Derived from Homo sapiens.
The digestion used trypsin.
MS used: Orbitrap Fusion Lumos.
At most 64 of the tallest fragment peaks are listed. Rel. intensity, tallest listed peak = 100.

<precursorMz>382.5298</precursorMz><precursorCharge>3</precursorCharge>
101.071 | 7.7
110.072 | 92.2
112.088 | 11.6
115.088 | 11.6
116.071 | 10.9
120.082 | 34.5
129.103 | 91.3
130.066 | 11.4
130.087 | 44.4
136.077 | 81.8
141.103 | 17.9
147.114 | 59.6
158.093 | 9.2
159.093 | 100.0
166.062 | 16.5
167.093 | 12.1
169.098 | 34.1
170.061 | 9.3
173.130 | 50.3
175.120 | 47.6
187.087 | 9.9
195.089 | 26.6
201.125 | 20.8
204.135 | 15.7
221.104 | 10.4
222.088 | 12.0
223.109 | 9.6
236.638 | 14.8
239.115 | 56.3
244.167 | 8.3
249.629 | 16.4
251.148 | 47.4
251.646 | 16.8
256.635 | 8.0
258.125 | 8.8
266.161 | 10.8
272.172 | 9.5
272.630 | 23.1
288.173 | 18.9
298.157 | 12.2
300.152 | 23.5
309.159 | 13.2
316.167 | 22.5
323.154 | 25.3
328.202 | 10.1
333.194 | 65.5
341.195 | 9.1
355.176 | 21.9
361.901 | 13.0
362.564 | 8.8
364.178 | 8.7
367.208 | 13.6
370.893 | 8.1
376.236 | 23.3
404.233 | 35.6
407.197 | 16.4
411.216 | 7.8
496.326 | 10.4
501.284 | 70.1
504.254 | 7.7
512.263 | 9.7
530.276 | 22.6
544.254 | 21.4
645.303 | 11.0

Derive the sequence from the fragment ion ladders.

The neutral mass is 1144.568 Da for the 3+ precursor at m/z 382.5298.

y-ion ladder, read starting at the C-terminus, from H2O plus a proton (19.018):
y1 147.114: +128.096 = K
y2 333.194: +186.080 = W
y3 404.233: +71.039 = A
y4 501.284: +97.051 = P
Between the last y ion and the whole peptide (MH+): 644.29 = a stretch that the mass alone does not identify

For the b series, read from the N-terminus and start from a proton (1.007):
b2 239.115: +238.108 = a gap that could be H + T
b3 367.208: +128.093 = K
b4 530.276: +163.068 = Y
b5 645.303: +115.027 = D

What the steps support is [gap 238.108]KYDPAWK; they leave the rest open.

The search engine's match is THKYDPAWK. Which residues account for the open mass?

238.108: TH, 238.107 by calculation
Whole peptide: calculated 1144.567 Da, measured 1144.568.

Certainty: 99%
Peak labels: [(147.114, "y_1"), (333.194, "y_2"), (404.233, "y_3"), (501.284, "y_4"), (251.148, "y_4^2+"), (239.115, "b_2"), (367.208, "b_3"), (530.276, "b_4"), (645.303, "b_5"), (323.154, "b_5^2+"), (407.197, "b_7^2+"), (129.103, "y_1-H2O"), (130.087, "y_1-NH3"), (316.167, "y_2-NH3"), (221.104, "b_2-H2O"), (512.263, "b_4-H2O"), (256.635, "b_4-H2O^2+"), (141.103, "int(PA-CO)"), (169.098, "int(PA)"), (258.125, "int(AW)"), (266.161, "int(HK)"), (355.176, "int(PAW)"), (544.254, "int(HKYD)"), (110.072, "Imm-H"), (136.077, "Imm-Y"), (159.093, "Imm-W")]